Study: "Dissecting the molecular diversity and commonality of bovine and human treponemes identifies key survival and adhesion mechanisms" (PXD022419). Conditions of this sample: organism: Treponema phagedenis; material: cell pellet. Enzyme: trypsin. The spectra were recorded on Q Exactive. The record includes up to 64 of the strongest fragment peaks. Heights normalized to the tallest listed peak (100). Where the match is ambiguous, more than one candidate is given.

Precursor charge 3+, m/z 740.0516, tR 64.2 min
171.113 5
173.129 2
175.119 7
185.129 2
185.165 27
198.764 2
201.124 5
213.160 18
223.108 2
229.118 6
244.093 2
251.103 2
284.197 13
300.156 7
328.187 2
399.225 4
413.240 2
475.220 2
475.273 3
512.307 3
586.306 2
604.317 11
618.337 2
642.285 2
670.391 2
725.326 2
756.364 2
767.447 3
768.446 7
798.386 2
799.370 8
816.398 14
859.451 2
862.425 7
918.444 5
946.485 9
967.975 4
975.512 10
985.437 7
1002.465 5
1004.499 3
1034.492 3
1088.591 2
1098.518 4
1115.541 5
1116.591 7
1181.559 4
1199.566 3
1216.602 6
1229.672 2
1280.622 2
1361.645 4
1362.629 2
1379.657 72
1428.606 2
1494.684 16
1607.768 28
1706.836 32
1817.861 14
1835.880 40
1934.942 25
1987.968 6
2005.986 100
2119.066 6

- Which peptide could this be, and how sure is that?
  VIAVEVLDYTLGEPDESGRR (confidence 0.99)

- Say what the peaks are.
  {"internal AV": 171.113, "y1": 175.119, "internal IA": 185.129, "a2": 185.165, "internal VE-CO": 201.124, "b2": 213.160, "internal VE": 229.118, "b3": 284.197, "internal AVE": 300.156, "internal VEV": 328.187, "internal AVEV": 399.225, "internal IAVE": 413.240, "y4": 475.273, "b5": 512.307, "y5-H2O": 586.306, "y5": 604.317, "internal PDESGR": 642.285, "y7-H2O": 798.386, "y7-NH3": 799.370, "y7": 816.398, "y16^2": 918.444, "y17^2": 967.975, "y9-NH3": 985.437, "y9": 1002.465, "y10-NH3": 1098.518, "y10": 1115.541, "y11-NH3": 1199.566, "y11": 1216.602, "y12-H2O": 1361.645, "y12-NH3": 1362.629, "y12": 1379.657, "y13": 1494.684, "y14": 1607.768, "y15": 1706.836, "y16-H2O": 1817.861, "y16": 1835.880, "y17": 1934.942, "y18-H2O": 1987.968, "y18": 2005.986, "y19": 2119.066}
Probable co-eluting peptide: GADFIISSIEVGDR, 2+, precursor 739.88. Ions: b3 244.093, y8 862.425, y9 975.512, y10 1088.591